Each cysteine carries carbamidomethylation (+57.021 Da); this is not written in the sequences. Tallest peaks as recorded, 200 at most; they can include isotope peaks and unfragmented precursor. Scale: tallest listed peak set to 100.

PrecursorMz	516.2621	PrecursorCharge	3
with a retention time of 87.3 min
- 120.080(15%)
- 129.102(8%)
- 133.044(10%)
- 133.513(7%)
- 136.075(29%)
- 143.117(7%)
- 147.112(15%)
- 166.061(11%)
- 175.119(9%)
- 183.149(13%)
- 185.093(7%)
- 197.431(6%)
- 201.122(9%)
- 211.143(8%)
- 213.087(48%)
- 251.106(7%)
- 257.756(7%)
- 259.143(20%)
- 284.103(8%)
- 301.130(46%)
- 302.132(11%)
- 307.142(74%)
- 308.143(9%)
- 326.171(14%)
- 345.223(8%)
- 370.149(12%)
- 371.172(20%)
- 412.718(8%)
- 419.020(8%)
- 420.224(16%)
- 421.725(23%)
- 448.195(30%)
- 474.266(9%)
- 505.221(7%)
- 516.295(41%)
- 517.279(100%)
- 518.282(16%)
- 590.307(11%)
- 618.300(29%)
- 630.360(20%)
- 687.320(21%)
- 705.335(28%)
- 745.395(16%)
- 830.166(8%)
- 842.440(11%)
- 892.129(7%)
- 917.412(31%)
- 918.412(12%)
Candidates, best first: {"YHFGLSPDLPICK": "99%"}
PTMs: only the fixed ones
Formula: C72H107N17O19S
Bonds covered: 11 of 12
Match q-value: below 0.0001
Protein match: Complement factor H (CFH, P08603)
Protein positions: 612-624
Measured neutral mass: 1545.764 Da
Order not shown by the fragments: Y1-H2
Peak labels: y2 307.14 | PD internal 213.09 | b2 301.13 | b8 917.41 | b3 448.20 | imm. Y 136.08 | b5 618.30 | b6 705.34 | y7²⁺ 421.73 | b6-H2O 687.32 | y5 630.36 | y4²⁺ 259.14 | PIC internal 371.17 | y6 745.40 | y3 420.22 | y1 147.11 | imm. F 120.08 | PDL internal 326.17 | LP-CO internal 183.15 | b8 iso1 918.41 | a5 590.31 | y7 842.44 | b2 iso1 302.13 | imm. C(cam) 133.04 | y2 iso1 308.14 | LS internal 201.12 | y7-H2O²⁺ 412.72 | y1-H2O 129.10 | LP internal 211.14 | SP internal 185.09 | b4 505.22

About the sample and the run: Species sampled: Homo sapiens. Sample conditions: material: L-PRF conditioned medium; extract: conditioned medium, 3 kDa ultrafiltration. The enzyme used for digestion was trypsin. Instrument: LTQ Orbitrap Elite, HCD.